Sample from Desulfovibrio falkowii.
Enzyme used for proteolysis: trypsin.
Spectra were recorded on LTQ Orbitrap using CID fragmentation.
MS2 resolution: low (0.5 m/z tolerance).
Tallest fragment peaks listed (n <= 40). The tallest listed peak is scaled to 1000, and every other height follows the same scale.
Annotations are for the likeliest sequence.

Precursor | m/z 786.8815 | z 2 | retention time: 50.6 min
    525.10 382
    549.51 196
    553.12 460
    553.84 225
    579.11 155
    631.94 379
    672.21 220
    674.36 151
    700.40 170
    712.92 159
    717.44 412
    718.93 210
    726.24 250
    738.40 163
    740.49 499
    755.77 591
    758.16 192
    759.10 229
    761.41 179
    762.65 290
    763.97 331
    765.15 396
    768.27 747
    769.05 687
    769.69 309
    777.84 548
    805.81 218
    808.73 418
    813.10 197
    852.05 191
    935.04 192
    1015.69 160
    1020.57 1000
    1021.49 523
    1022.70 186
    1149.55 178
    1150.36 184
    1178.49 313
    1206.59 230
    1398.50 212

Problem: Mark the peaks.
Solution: b6 (553.12) | y12++ (672.21) | b8 (765.15) | precursor-H2O++ (777.84) | y7 (808.73) | y9 (1020.57) | y9 isotope (1021.49) | y10 (1149.55) | b12-H2O (1178.49) | y11 (1206.59) | b14 (1398.50)

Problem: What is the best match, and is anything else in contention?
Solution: AGTHGEPDKFGVAMR
How sure: 99%
Competing matches: n/a

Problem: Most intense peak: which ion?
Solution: mz=1020.57; ion=y9; description=the last 9 residues (PDKFGVAMR), charge 1+

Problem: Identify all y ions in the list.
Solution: y7, y9, y10, y11 and y12.

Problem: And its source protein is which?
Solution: ABC transporter substrate-binding protein (Defa_04420, A0ABQ0E5D5), residues 200 to 214.

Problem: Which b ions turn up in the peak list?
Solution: b6, b8 and b14.